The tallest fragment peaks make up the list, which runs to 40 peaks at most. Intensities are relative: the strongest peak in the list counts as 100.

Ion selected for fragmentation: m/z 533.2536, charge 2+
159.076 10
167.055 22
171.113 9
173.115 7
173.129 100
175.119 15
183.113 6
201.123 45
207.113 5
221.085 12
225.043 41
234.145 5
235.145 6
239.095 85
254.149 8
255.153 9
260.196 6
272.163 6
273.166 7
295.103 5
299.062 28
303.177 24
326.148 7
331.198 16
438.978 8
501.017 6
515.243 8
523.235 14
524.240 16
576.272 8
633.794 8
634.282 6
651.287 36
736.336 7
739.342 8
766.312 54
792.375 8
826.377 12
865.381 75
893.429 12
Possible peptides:
- TVVDQGM(diox)QR 90%
Molecular formula: C41H72N14O17S
Monoisotopic mass: 1064.4921 Da
Precursor error: +0.6 ppm
Bonds covered: 5 of 8
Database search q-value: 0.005
Source protein: Small ribosomal subunit protein uS11c (rps11, Q3C1M2)
Measured neutral mass: 1064.493 Da
Fragment ions:
159.076 10 unknown
167.055 22 unknown
171.113 9 unknown
173.115 7 unknown
173.129 100 a2+
175.119 15 y1+
183.113 6 b2-H2O+
201.123 45 b2+
207.113 5 unknown
221.085 12 unknown
225.043 41 unknown
234.145 5 unknown
235.145 6 unknown
239.095 85 unknown
254.149 8 unknown
255.153 9 unknown
260.196 6 unknown
272.163 6 unknown
273.166 7 unknown
295.103 5 unknown
299.062 28 unknown
303.177 24 y2+
326.148 7 y5++
331.198 16 unknown
438.978 8 unknown
501.017 6 unknown
515.243 8 unknown
523.235 14 unknown
524.240 16 unknown
576.272 8 unknown
633.794 8 unknown
634.282 6 unknown
651.287 36 y5+
736.336 7 unknown
739.342 8 unknown
766.312 54 y6+
792.375 8 unknown
826.377 12 unknown
865.381 75 y7+
893.429 12 unknown

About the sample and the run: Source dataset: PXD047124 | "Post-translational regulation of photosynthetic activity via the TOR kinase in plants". Species: Nicotiana benthamiana. Sample conditions: material: leaf; treatment: biotin labelling; time: 2 h; extract: streptavidin enrichment of biotinylated proteins. The protein sample was treated with trypsin for digestion. Mass spectrometer Q Exactive, fragmentation HCD.